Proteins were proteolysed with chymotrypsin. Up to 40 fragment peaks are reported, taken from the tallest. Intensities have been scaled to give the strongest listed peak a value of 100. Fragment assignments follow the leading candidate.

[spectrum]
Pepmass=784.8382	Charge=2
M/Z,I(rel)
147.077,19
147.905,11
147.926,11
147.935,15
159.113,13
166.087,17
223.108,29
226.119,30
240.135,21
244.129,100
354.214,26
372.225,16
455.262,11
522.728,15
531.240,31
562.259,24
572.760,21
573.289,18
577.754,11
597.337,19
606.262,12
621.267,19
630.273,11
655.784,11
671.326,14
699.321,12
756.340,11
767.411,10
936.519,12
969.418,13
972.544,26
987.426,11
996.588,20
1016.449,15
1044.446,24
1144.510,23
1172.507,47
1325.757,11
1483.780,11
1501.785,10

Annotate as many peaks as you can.
* 166.087 = y1
* 223.108 = y2
* 562.259 = b6
* 699.321 = b7
* 756.340 = b8
* 987.426 = b11
* 1044.446 = b12
* 522.728 = b12++
* 1172.507 = b13
* 630.273 = b14++
* 969.418 = b11-H2O
* 577.754 = b13-H2O++
* 621.267 = b14-H2O++
* 147.077 = a2
* 671.326 = a7
* 1016.449 = a12
* 1144.510 = a13

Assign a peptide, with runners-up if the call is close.
SSSSGRHGSGSGQSSGF
Confidence: high, 99%

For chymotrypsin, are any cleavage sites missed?
No site was missed.

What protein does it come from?
Hornerin (HRNR, Q86YZ3, Homo sapiens), residues 916 to 932.

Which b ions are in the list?
b6, b7, b8, b11, b12, b13 and b14.